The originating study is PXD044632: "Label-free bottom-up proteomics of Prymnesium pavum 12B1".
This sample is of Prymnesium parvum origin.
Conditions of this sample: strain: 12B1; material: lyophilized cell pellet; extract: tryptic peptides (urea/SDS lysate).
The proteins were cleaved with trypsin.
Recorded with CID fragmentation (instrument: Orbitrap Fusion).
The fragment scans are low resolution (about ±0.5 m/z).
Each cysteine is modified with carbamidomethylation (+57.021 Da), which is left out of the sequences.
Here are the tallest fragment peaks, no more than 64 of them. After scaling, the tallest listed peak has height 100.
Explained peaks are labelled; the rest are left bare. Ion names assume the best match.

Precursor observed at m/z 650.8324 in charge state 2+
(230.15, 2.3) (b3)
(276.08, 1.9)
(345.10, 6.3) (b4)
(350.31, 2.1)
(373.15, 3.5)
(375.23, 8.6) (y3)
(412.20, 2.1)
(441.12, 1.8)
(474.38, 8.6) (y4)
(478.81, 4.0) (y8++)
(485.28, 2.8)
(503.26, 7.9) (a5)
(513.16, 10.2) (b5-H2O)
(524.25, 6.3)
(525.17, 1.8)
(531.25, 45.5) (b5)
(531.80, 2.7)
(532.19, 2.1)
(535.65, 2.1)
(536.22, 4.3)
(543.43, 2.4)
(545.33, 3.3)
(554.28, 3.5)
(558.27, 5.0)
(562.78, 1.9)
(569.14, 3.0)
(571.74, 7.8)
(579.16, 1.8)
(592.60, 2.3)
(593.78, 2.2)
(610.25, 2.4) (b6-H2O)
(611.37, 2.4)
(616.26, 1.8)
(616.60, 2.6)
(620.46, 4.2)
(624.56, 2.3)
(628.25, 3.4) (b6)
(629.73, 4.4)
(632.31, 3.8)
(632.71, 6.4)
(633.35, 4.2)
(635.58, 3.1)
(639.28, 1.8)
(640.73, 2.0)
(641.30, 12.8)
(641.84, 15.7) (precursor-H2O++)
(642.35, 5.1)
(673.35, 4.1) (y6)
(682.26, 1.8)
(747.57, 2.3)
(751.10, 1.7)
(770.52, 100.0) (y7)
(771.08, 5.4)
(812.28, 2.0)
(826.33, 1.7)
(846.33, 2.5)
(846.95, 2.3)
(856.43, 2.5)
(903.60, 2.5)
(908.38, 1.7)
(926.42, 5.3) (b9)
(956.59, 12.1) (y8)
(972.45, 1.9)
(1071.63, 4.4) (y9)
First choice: SAADWPAQVSLR (99%)
Mods: none
Chemical formula: C57H89N17O18
Explained intensity: 61%
Bonds covered: 6 of 11
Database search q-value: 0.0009
Protein: Profilin (AB1Y20_006417, A0AB34ICQ2)
Protein positions: 33-44
Taxon: Prymnesium parvum
Measured neutral mass: 1299.650 Da